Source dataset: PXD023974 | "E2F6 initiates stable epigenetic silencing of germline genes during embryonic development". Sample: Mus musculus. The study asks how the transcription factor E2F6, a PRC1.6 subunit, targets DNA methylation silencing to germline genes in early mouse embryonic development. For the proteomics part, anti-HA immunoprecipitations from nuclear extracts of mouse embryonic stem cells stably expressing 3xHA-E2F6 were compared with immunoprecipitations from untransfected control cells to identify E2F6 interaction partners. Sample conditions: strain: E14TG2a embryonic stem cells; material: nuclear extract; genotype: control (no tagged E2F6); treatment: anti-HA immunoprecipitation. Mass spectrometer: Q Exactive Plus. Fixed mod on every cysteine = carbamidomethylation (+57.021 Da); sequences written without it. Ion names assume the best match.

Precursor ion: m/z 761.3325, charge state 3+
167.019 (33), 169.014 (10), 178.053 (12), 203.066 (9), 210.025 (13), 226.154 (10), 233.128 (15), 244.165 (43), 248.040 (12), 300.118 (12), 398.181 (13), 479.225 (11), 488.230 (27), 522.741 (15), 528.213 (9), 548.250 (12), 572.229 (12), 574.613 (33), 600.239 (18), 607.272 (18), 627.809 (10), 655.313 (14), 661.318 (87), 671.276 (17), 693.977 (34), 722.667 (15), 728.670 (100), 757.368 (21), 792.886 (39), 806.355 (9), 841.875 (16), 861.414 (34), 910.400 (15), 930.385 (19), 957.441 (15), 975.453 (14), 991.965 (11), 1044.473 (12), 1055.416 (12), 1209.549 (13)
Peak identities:
| m/z | ion |
|---|---|
| 203.066 | b2 |
| 226.154 | y2-H2O |
| 244.165 | y2 |
| 300.118 | b3 |
| 398.181 | internal PYH |
| 479.225 | y9-H3PO4²⁺ |
| 522.741 | y10-H3PO4²⁺ |
| 528.213 | y9²⁺ |
| 548.250 | y5 |
| 600.239 | b5 |
| 627.809 | y12-H3PO4²⁺ |
| 671.276 | b6 |
| 693.977 | y19³⁺ |
| 728.670 | parent-H3PO4³⁺ |
| 757.368 | y15-H3PO4²⁺ |
| 792.886 | y16-H3PO4²⁺ |
| 806.355 | y15²⁺ |
| 841.875 | y16²⁺ |
| 861.414 | y17-H3PO4²⁺ |
| 910.400 | y17²⁺ |
| 930.385 | b9 |
| 957.441 | y9-H3PO4 |
| 1044.473 | y10-H3PO4 |
| 1055.416 | y9 |
| 1209.549 | b12-H2O |
Best hit: SDPYHATTGPLSPS[+79.9663]KDCGSPK
Estimated confidence: 45%
Lower-ranked matches: SDPYHATTGPLSPSKDCGS[+79.9663]PK - 30%; SDPYHATTGPLS[+79.9663]PSKDCGSPK - 20%
The site of the modification is ambiguous.
Measured neutral mass: 2280.976 Da